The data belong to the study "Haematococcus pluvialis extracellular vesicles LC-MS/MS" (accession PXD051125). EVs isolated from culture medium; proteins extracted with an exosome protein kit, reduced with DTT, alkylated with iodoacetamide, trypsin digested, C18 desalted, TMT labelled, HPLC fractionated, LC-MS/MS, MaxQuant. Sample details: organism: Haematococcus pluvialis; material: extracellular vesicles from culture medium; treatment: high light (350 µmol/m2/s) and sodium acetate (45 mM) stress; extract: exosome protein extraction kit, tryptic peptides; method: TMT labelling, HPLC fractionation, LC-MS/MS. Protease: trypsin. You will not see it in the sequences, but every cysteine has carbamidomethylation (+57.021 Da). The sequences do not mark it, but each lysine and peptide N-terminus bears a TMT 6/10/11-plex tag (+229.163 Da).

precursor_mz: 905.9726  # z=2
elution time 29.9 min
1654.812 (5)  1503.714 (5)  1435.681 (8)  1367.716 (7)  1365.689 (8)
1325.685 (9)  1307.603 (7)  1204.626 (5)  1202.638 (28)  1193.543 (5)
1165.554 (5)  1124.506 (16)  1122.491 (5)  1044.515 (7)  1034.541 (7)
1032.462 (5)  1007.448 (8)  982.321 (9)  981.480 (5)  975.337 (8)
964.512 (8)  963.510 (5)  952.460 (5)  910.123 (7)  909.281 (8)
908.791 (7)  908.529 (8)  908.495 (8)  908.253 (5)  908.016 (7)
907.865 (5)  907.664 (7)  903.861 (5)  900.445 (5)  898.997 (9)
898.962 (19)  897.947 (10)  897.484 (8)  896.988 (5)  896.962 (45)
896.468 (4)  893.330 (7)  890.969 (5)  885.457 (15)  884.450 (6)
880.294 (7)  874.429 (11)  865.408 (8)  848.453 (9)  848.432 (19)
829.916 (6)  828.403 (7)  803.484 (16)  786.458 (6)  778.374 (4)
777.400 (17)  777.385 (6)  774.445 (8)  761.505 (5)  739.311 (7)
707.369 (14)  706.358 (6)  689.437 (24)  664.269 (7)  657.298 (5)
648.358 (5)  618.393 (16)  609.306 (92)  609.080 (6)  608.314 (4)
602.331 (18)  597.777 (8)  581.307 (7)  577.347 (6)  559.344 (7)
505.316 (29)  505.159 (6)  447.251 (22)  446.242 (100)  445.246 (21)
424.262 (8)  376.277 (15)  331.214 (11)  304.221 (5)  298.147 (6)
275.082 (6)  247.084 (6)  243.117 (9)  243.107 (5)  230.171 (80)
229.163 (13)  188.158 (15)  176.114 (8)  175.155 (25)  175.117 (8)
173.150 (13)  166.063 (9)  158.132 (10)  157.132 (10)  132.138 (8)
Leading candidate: TDYPAACNAIEK, 0.99
Elemental formula: C73[13C]8H129N17[15N]2O25S
Precursor error: -1.7 ppm
Intensity explained: 46%
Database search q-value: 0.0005
Precursor neutral mass: 1809.931 Da
Stretches of unproven order: none
Fragment assignments:
230.171,cleaved tag
331.214,b1
376.277,y1
446.242,b2
505.316,y2
581.307,a3
609.306,b3
618.393,y3
689.437,y4
706.358,b4
777.400,b5
786.458,y5-NH3
803.484,y5
848.432,b6
896.962,parent-H2O++
963.510,y6
1034.541,y7
1122.491,b8
1165.554,a9
1193.543,b9
1202.638,y9
1365.689,y10
1435.681,b11